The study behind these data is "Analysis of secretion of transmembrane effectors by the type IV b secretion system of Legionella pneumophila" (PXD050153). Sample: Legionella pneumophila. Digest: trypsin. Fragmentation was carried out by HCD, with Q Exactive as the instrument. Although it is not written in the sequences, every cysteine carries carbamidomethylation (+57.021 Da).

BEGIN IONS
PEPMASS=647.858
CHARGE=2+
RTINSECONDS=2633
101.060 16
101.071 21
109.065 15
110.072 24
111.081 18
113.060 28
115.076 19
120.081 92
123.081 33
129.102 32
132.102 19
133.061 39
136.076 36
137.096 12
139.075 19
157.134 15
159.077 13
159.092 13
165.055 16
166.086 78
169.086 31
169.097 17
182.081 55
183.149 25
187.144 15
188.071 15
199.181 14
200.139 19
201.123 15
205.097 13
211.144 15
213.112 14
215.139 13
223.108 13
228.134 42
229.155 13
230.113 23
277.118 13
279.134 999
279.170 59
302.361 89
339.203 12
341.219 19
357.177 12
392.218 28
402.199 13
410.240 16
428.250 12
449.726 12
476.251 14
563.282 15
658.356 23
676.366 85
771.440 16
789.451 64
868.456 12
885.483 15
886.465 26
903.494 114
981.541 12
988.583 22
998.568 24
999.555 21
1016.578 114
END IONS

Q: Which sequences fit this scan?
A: KAFESIINLPY
Assignment confidence: confident
Lower-ranked matches: n/a

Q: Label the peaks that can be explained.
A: Imm-F at 120.081; Imm-Y at 136.076; y1 at 182.081; int. LP-CO at 183.149; b2 at 200.139; int. SI at 201.123; int. LP at 211.144; int. IN at 228.134; int. FE at 277.118; y2 at 279.134; int. IIN at 341.219; y3 at 392.218; int. SIIN at 428.250; b4 at 476.251; b5 at 563.282; b6-H2O at 658.356; b6 at 676.366; b7-H2O at 771.440; b7 at 789.451; b8-H2O at 885.483; b8-NH3 at 886.465; b8 at 903.494; a9 at 988.583; b9-H2O at 998.568; b9-NH3 at 999.555; b9 at 1016.578

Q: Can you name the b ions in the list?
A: b2, b4, b5, b6, b7, b8 and b9.

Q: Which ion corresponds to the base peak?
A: The ion y2 gives the peak at m/z 279.134; it corresponds to the last 2 residues (PY), charge 1+.